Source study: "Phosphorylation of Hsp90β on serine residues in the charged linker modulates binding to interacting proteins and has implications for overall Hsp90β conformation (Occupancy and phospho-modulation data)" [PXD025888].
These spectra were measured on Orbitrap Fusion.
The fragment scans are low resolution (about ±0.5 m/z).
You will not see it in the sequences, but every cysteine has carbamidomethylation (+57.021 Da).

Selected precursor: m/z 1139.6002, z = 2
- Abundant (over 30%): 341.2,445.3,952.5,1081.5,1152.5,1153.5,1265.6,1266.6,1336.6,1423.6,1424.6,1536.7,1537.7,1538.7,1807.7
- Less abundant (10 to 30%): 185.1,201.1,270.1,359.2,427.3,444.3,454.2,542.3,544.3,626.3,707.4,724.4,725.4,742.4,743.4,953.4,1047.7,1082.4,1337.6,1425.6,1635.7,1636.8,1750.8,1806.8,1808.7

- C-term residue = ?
  Arginine, i.e. R.

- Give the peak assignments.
  y1 +R(+10.01) (185.1), y3 +PY (445.3), y4 +V (544.3), y5 +Y (707.4), y8 +GST (952.5), y9 +E (1081.5), y10 +A (1152.5), y11 +L (1265.6), y12 +A (1336.6), y13 +S (1423.6), y14 +I (1536.7), y15 +V (1635.7), y17 +GN (1806.8), b2 +SL (201.1), b4 +SA (359.2), b8 (742.4), y3-H2O (427.3), b3-H2O (270.1), b4-H2O (341.2), b5-H2O (454.2), b7-NH3 (626.3), b8-H2O (724.4), b8-NH3 (725.4), a5 (444.3), b8 13C (743.4), y8 13C (953.4), y9 13C (1082.4), y10 13C (1153.5), y11 13C (1266.6), y12 13C (1337.6), y13 13C (1424.6), y14 13C (1537.7), y15 13C (1636.8), y17 13C (1807.7)

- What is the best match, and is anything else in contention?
  SLSALGNVISALAEGSTYVPYR(+10.01)
Chance of being right: 99%

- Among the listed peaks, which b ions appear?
  b2, b4 and b8.

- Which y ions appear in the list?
  y1, y3, y4, y5, y8, y9, y10, y11, y12, y13, y14, y15 and y17.

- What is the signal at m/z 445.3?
  The signal at m/z 445.3 corresponds to y3, namely the last 3 residues (PYR), charge 1+.

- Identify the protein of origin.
  Kinesin-1 heavy chain (KIF5B, P33176), residues 257 to 278.